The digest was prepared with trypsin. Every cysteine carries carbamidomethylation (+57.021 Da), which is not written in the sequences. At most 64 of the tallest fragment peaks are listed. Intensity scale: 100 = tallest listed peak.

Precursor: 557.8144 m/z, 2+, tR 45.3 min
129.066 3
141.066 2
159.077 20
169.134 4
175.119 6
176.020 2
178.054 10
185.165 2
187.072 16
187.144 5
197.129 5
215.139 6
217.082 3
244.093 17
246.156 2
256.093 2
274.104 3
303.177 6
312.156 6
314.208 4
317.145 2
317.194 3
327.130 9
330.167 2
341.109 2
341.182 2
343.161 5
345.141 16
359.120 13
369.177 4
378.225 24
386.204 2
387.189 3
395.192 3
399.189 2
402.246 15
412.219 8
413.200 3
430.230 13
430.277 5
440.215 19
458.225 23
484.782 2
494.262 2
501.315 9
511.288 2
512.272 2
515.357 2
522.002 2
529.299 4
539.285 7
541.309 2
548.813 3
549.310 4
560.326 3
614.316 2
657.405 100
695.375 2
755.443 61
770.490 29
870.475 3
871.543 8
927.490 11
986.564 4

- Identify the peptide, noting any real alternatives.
  AGDTLVGVVQR
Conf.: secure

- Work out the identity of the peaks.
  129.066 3 b2
141.066 2 ?
159.077 20 ?
169.134 4 ?
175.119 6 y1
176.020 2 ?
178.054 10 ?
185.165 2 ?
187.072 16 ?
187.144 5 int. TL-CO
197.129 5 int. TL-H2O
215.139 6 int. TL
217.082 3 int. DT
244.093 17 b3
246.156 2 ?
256.093 2 int. GDT-H2O
274.104 3 int. GDT
303.177 6 y2
312.156 6 int. DTL-H2O
314.208 4 int. TLV
317.145 2 a4
317.194 3 ?
327.130 9 b4-H2O
330.167 2 int. DTL
341.109 2 ?
341.182 2 ?
343.161 5 ?
345.141 16 b4
359.120 13 ?
369.177 4 ?
378.225 24 ?
386.204 2 ?
387.189 3 int. GDTL
395.192 3 ?
399.189 2 ?
402.246 15 y3
412.219 8 ?
413.200 3 ?
430.230 13 a5
430.277 5 ?
440.215 19 b5-H2O
458.225 23 b5
484.782 2 y9-H2O++
494.262 2 ?
501.315 9 y4
511.288 2 ?
512.272 2 ?
515.357 2 ?
522.002 2 ?
529.299 4 ?
539.285 7 b6-H2O
541.309 2 y5-NH3
548.813 3 precursor-H2O++
549.310 4 precursor-H2O++ iso1
560.326 3 ?
614.316 2 b7
657.405 100 y6
695.375 2 b8-H2O
755.443 61 ?
770.490 29 y7
870.475 3 ?
871.543 8 y8
927.490 11 ?
986.564 4 y9

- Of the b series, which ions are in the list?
  b2, b3, b4, b5 and b7.

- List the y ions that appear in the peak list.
  y1, y2, y3, y4, y6, y7, y8 and y9.